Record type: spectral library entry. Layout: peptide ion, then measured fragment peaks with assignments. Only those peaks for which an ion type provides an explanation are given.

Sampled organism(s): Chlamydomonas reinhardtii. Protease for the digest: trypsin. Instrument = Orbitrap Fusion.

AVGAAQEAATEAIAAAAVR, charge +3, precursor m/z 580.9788
1070.510: 20 (b12),
742.459: 11 (y8),
671.419: 32 (y7),
558.335: 100 (y6),
487.298: 50 (y5),
416.262: 42 (y4),
345.223: 16 (y3),
228.135: 9 (b3),
175.119: 12 (y1),
171.113: 10 (b2),
143.118: 23 (a2)
Estimated confidence: 99%

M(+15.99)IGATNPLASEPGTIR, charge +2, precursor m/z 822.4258
1255.661: 21 (y12),
1154.616: 15 (y11),
1040.572: 100 (y10),
943.520: 17 (y9),
830.435: 32 (y8),
759.400: 27 (y7),
672.368: 15 (y6),
587.250: 9 (b6-NH3),
586.265: 11 (b6-H2O),
543.325: 39 (y5),
389.184: 18 (b4),
318.148: 15 (b3),
261.126: 22 (b2),
233.131: 25 (a2)
Estimated confidence: 99%

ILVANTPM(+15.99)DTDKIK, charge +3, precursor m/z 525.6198
1064.522: 13 (y9),
963.480: 37 (y8),
899.484: 18 (y8-CH4SO),
731.383: 18 (y13++),
674.842: 100 (y12++),
625.307: 31 (y11++),
604.365: 14 (y5),
589.789: 23 (y10++),
532.766: 12 (y9++),
523.763: 24 (y9-H2O++),
482.244: 23 (y8++),
458.258: 10 (internal TDKI),
388.291: 13 (y3),
285.155: 11 (internal VAN),
227.175: 37 (b2),
199.180: 70 (a2),
147.113: 12 (y1),
129.102: 23 (y1-H2O)
Estimated confidence: 99%

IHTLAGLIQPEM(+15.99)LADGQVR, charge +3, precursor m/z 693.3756
1131.546: 65 (y10),
1067.546: 90 (y10-CH4SO),
1034.502: 16 (y9),
947.571: 16 (b9),
929.551: 14 (b9-H2O),
905.449: 18 (y8),
819.510: 19 (b8),
758.409: 56 (y7),
706.425: 100 (b7),
688.412: 23 (b7-H2O),
687.366: 17 (precursor-H2O+++),
678.431: 15 (a7),
645.331: 71 (y6),
593.342: 54 (b6),
574.298: 41 (y5),
566.277: 22 (y10++),
459.267: 63 (y4),
374.136: 24 (internal PEM(+15.99)),
352.198: 15 (b3),
251.149: 16 (b2),
227.102: 23 (internal PE),
175.119: 14 (y1),
171.113: 17 (internal GL),
143.118: 57 (internal GL-CO)
Estimated confidence: 99%

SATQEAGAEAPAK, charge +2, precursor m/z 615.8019
971.479: 38 (y10),
843.419: 95 (y9),
825.410: 35 (y9-H2O),
714.378: 97 (y8),
643.340: 98 (y7),
606.797: 57 (precursor-H2O++),
572.286: 28 (y12++),
515.283: 32 (y5),
386.238: 28 (y4),
370.172: 35 (b4-H2O),
329.145: 34 (internal QEA),
315.202: 100 (y3),
159.076: 48 (b2)
Estimated confidence: 99%

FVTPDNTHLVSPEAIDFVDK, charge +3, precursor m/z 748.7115
1219.622: 18 (y11),
1120.551: 22 (y10),
1033.516: 13 (y9),
999.496: 56 (y18++),
948.969: 33 (y17++),
736.391: 8 (y6),
678.320: 12 (internal PDNTHL),
623.303: 19 (y5),
508.277: 12 (y4),
361.207: 8 (y3),
348.191: 9 (b3),
262.139: 16 (y2),
247.144: 43 (b2),
245.116: 8 (y2-NH3),
219.149: 100 (a2),
120.081: 52 (imm. F)
Estimated confidence: 99%